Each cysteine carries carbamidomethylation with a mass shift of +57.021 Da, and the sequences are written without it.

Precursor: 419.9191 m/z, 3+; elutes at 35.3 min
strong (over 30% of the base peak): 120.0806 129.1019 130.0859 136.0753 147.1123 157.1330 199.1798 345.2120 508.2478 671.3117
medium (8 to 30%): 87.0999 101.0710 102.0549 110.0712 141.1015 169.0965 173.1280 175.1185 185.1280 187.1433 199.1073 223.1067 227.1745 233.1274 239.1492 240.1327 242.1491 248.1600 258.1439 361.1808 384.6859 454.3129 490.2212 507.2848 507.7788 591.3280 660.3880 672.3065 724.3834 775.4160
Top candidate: LIQKN(+0.98)TTIPTK
Match probability: 95%
Alternative assignments: nothing close
Mods: deamidation on N5
Theoretical neutral mass: 1256.7340 Da
Error: +1.2 ppm
Backbone bonds with an ion: 6 of 10
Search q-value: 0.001
Observed mass: 1256.735 Da
What each peak is: 101.0710 (Q immonium); 129.1019 (y1-H2O); 130.0859 (y1-NH3); 147.1123 (y1); 199.1798 (a2); 227.1745 (b2); 248.1600 (y2); 345.2120 (y3); 507.2848 (y9-H2O++); 507.7788 (y9-NH3++); 660.3880 (y6); 775.4160 (y7)

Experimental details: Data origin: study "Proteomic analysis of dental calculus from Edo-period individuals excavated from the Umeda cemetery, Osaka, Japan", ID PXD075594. Cleavage enzyme: trypsin. How were the spectra acquired? On Q Exactive Plus, using HCD.